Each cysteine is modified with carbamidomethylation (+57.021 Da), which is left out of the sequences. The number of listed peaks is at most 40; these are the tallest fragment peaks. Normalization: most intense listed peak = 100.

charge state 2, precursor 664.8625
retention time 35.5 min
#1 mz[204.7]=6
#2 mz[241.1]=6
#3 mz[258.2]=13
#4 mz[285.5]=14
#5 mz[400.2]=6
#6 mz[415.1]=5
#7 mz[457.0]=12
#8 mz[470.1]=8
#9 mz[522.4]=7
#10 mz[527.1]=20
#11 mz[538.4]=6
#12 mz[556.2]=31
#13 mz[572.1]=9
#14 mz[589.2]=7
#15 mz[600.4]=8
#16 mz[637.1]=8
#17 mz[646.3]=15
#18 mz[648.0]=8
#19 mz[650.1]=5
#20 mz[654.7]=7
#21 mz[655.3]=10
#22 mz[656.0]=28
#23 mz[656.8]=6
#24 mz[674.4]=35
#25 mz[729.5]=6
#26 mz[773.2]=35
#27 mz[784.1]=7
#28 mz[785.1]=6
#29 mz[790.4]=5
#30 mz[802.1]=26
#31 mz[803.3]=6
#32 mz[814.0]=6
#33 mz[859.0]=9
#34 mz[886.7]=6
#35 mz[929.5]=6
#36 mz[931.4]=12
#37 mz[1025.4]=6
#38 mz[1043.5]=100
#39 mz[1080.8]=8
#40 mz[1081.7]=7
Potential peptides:
1) WVGGGVVFGPTPR (0.99)
Modified residues: none
Elemental formula: C63H93N17O15
Matched intensity: 69%
Measured neutral mass: 1327.710 Da
Residues whose order the peaks leave open: P10-R13
Identified fragments: {"a2": 258.2, "b4": 400.2, "b5": 457.0, "y4": 470.1, "y5": 527.1, "b6": 556.2, "y12^2+": 572.1, "b7-18": 637.1, "b7": 655.3, "p-18^2+": 656.0, "y6": 674.4, "y7": 773.2, "b8-18": 784.1, "b8": 802.1, "b8 M+1": 803.3, "y9": 929.5, "y11-18": 1025.4, "y11": 1043.5}

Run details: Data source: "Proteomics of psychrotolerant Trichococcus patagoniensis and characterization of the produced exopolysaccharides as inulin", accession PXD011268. Sample origin: Trichococcus patagoniensis. Experimental condition: strain: DSM 18806T; material: cells; treatment: growth at 0 °C; extract: French press lysate, in-gel tryptic digest; fraction: gel slice d. The digest was prepared with trypsin. Instrument: LTQ Orbitrap, CID. MS2 resolution: low (0.5 m/z tolerance).